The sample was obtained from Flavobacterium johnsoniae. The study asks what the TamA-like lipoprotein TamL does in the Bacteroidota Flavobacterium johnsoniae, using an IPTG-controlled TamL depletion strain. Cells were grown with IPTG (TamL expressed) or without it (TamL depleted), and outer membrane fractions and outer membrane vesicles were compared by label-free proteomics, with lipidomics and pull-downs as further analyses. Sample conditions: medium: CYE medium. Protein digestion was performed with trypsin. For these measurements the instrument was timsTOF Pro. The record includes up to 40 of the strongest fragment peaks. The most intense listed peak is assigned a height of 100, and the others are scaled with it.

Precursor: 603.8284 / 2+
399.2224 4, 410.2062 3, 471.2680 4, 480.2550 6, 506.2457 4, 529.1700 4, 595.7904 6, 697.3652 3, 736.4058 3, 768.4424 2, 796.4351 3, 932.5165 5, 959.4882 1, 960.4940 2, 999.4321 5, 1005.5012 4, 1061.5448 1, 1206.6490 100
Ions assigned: {"471.2680": "b4", "697.3652": "b6 +PE", "796.4351": "b7 +V", "959.4882": "b8 +Y", "480.2550": "b8^2", "768.4424": "a7", "1206.6490": "precursor"}
Proposed peptide: RNTVPEVYTK
Confidence in the match: 90%
Modified residues: none
Monoisotopic mass: 1205.6404 Da
Mass error: +1.5 ppm
Intensity explained: 75%
Backbone bonds with an ion: 4 of 9
Protein: Starch-binding associating with outer membrane (SAMN05444388_11738, A0A1M5VFK1)
Residues: 177-186
Species: Flavobacterium johnsoniae
Measured neutral mass: 1205.642 Da
Order taken from the database: R1-V4, P5-E6, T9-K10